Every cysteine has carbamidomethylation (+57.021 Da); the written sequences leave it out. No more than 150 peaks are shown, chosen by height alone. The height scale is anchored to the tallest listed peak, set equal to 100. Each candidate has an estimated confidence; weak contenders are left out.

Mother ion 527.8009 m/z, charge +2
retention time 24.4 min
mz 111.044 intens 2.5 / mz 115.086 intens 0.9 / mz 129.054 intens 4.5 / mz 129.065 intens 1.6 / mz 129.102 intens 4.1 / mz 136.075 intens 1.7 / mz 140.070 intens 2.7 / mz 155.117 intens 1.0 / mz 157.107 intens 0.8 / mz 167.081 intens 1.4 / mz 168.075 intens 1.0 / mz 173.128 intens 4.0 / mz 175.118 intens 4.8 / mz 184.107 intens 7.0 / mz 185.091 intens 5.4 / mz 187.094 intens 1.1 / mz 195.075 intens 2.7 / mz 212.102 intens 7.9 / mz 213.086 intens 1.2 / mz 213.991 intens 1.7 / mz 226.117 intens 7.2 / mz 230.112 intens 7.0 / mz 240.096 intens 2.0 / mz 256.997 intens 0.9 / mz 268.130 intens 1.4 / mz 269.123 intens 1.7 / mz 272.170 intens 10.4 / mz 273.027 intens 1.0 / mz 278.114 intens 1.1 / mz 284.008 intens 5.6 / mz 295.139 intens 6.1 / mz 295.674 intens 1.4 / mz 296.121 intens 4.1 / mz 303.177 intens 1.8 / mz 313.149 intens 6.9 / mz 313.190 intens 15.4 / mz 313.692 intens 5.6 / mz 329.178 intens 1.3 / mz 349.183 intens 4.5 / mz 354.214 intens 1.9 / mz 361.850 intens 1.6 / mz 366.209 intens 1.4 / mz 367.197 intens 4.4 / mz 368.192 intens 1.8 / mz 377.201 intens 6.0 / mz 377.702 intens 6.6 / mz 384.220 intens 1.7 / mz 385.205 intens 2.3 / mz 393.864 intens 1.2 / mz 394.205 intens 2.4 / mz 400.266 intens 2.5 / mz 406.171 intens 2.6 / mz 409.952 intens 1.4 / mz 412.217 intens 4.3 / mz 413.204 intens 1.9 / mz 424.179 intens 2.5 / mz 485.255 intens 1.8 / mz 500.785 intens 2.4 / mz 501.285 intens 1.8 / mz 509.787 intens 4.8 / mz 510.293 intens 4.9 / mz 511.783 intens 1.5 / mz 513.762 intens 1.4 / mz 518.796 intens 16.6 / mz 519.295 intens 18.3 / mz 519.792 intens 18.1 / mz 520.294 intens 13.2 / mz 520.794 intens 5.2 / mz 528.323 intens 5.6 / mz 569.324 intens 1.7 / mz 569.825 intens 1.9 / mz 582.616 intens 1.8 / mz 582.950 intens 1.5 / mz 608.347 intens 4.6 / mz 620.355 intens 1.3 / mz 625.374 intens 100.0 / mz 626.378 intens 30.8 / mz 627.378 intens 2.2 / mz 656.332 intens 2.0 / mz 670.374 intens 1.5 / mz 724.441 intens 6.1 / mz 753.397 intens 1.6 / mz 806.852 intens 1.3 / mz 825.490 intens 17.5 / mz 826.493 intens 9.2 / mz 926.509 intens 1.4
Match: QTTVPQKPR
Confidence: 0.99
Mods: none
Molecular formula: C45H79N15O14
Theoretical neutral mass: 1053.5931 Da
Error: -5.5 ppm
Observed mass: 1053.587 Da
What each peak is: y1+ +R at 175.118, y2+ +P at 272.170, y3+ +K at 400.266, y5+ +PQ at 625.374, y5++ at 313.190, y6+ +V at 724.441, y7+ +T at 825.490, b2+ +QT at 230.112, y1-H2O+ at 157.107, y5-NH3+ at 608.347, y6-NH3++ at 354.214, b2-H2O+ at 212.102, b2-NH3+ at 213.086, b3-H2O+ at 313.149, b4-H2O+ at 412.217, b4-NH3+ at 413.204, parent-H2O++ at 518.796, internal PQ at 226.117, y5++ iso1 at 313.692, parent-H2O++ iso1 at 519.295, y5+ iso1 at 626.378, y5+ iso2 at 627.378, y7+ iso1 at 826.493

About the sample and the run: The sample derives from Homo sapiens. Fragmentation by HCD.